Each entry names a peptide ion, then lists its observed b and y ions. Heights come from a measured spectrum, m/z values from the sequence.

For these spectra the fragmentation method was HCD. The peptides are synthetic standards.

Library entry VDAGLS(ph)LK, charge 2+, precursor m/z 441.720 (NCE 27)
  (147.113,14) [y1+]
  (215.103,100) [b2+]
  (260.197,9) [y2+]
  (286.140,9) [b3+]
  (334.673,3) [y6++]
  (343.161,2) [b4+]
  (427.195,8) [y3+]
  (540.279,3) [y4+]
  (597.301,27) [y5+]
  (668.338,81) [y6+]
  (783.365,86) [y7+]

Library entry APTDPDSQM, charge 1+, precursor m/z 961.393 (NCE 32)
  (169.097,19) [b2+]
  (270.145,7) [b3+]
  (278.117,11) [y2+]
  (365.149,13) [y3+]
  (385.172,54) [b4+]
  (480.176,4) [y4+]
  (482.225,4) [b5+]
  (577.229,100) [y5+]
  (597.251,17) [b6+]
  (684.284,15) [b7+]
  (692.256,9) [y6+]
  (812.342,11) [b8+]
  (890.356,15) [y8+]

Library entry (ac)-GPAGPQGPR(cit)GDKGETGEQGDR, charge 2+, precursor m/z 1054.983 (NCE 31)
  (175.119,5) [y1+]
  (197.092,3) [b2+]
  (268.129,6) [b3+]
  (325.151,5) [b4+]
  (347.167,1) [y3+]
  (475.226,1) [y4+]
  (607.283,5) [b7+]
  (661.290,2) [y6+]
  (751.845,3) [y14++]
  (762.338,3) [y7+]
  (780.356,4) [y15++]
  (892.912,4) [y17++]
  (921.422,5) [y18++]
  (948.402,6) [y9+]
  (1005.467,5) [y20++]
  (1033.470,100) [b11+]
  (1076.497,9) [y10+]
  (1248.545,16) [y12+]